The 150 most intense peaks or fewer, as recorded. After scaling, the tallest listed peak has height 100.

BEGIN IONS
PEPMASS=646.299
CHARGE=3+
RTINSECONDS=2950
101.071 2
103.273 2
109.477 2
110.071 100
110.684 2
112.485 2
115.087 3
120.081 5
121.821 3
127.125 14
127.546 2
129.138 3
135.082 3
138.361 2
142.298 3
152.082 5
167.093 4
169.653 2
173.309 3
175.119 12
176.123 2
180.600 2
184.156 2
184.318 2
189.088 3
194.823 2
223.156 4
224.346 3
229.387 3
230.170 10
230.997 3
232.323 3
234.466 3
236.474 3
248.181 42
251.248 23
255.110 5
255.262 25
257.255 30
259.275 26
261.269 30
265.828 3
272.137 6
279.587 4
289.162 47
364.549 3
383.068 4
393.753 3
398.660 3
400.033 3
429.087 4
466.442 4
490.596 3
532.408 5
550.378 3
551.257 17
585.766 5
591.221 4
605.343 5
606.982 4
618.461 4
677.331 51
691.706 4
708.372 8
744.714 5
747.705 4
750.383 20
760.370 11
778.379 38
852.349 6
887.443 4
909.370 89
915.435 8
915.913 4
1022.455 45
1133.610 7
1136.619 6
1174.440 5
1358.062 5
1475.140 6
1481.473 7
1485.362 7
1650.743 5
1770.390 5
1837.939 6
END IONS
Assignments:
110.071 → imm. H
909.370 → y8
677.331 → b5
289.162 → y2
1022.455 → y9
778.379 → b6
750.383 → a6
551.257 → y4
127.125 → reporter ion
175.119 → y1
760.370 → b6-H2O
230.170 → whole tag
915.435 → b7
272.137 → y2-NH3
852.349 → y7
120.081 → imm. F
887.443 → a7
129.138 → reporter ion
189.088 → TS internal
176.123 → y1 M+1
Possible identities:
1. (tmt)-STSGDTHLGGEDFDNR [99%]
Formula: C76[13C]4H122N23[15N]O32 | Theoretical neutral mass: 1935.8762 Da | Explained intensity: 55% | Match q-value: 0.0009 | Precursor neutral mass: 1935.875 Da | Order not shown by the fragments: S1-D5, G10-D12, F13-D14

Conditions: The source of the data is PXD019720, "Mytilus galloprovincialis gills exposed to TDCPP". Sample: Mytilus galloprovincialis. Recorded for this sample: run type: fraction series; material: gills; mixed conditions: control, solvent control (acetone) and TDCPP 10 µg/L at 7 and 28 days; extract: high pH reversed-phase peptide fraction; fraction: fraction 1. Cleavage enzyme: trypsin. The mass spectrometer used for acquisition was LTQ Orbitrap Elite.